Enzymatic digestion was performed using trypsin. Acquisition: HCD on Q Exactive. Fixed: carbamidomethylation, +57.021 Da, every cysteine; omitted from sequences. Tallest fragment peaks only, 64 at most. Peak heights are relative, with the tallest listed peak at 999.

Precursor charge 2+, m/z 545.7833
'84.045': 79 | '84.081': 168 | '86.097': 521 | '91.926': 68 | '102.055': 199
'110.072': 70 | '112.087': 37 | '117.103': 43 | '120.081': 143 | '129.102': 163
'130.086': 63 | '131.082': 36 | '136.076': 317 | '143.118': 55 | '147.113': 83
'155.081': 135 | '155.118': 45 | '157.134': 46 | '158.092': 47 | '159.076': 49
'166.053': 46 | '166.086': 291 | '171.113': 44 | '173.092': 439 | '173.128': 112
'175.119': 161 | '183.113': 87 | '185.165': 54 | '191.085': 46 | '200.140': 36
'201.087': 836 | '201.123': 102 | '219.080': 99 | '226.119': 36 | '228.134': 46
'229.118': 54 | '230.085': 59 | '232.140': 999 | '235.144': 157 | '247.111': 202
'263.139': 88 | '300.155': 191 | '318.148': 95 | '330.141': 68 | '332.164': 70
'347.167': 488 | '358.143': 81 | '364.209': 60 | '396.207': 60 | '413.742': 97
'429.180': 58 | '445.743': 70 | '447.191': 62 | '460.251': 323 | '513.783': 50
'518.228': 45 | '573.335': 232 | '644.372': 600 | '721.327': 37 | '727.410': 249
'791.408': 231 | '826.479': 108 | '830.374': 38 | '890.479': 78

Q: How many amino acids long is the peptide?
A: The peptide has 10 residues.

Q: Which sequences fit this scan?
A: AEVM[+15.9949]ALIN[+0.9840]GR, 99%

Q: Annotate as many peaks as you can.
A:
  175.12 y1
  232.14 y2
  347.17 y3
  460.25 y4
  573.34 y5
  644.37 y6
  791.41 y7
  396.21 y7^2
  890.48 y8
  445.74 y8^2
  201.09 b2
  300.16 b3
  447.19 b4
  518.23 b5
  158.09 y1-17
  330.14 y3-17
  727.41 y7-64
  364.21 y7-64^2
  826.48 y8-64
  413.74 y8-64^2
  429.18 b4-18
  173.09 a2
  513.78 precursor-64^2
  191.09 internal-M[+15.9949]A-28
  201.12 internal-EV-28
  219.08 internal-M[+15.9949]A
  229.12 internal-EV
  247.11 internal-VM[+15.9949]
  318.15 internal-VM[+15.9949]A
  332.16 internal-M[+15.9949]AL
  84.05 imm. E-18
  86.10 imm. L/I
  102.06 imm. E
  112.09 imm. R-17

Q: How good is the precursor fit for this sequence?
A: Taking 545.7817 as the calculated m/z, the error equals +2.9 ppm.

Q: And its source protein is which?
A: GTP cyclohydrolase 1 (folE, A3DHH6, Acetivibrio thermocellus), residues 178 to 187.